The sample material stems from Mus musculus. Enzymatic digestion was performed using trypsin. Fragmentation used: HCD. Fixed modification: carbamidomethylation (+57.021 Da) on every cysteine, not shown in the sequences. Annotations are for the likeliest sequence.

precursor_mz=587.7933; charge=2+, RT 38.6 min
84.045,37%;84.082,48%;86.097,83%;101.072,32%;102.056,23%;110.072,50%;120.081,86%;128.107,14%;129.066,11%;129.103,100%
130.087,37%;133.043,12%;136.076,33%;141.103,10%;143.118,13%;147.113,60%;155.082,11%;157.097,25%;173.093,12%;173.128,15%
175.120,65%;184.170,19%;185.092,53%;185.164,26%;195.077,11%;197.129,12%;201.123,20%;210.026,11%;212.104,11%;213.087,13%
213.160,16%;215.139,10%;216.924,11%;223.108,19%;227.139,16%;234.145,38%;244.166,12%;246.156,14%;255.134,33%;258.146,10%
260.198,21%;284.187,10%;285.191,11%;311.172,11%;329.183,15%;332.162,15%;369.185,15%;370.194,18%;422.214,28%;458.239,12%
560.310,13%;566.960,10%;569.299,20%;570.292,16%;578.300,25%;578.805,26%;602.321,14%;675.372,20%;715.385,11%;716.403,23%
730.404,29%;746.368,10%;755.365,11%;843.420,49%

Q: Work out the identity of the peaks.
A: 84.045 is E-H2O immonium, 84.082 is K-NH3 immonium, 101.072 is Q immonium, 102.056 is E immonium, 120.081 is F immonium, 129.103 is y1-H2O, 130.087 is y1-NH3, 147.113 is y1, 157.097 is a2, 185.092 is b2, 332.162 is b3, 422.214 is y8(2+), 602.321 is y5, 746.368 is y7, 843.420 is y8

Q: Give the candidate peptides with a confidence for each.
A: SPFPGSPEQTK (fairly high)

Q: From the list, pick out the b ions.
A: b2 and b3.

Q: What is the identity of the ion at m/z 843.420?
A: The peak at m/z 843.420 is y8: the last 8 residues (PGSPEQTK), charge 1+.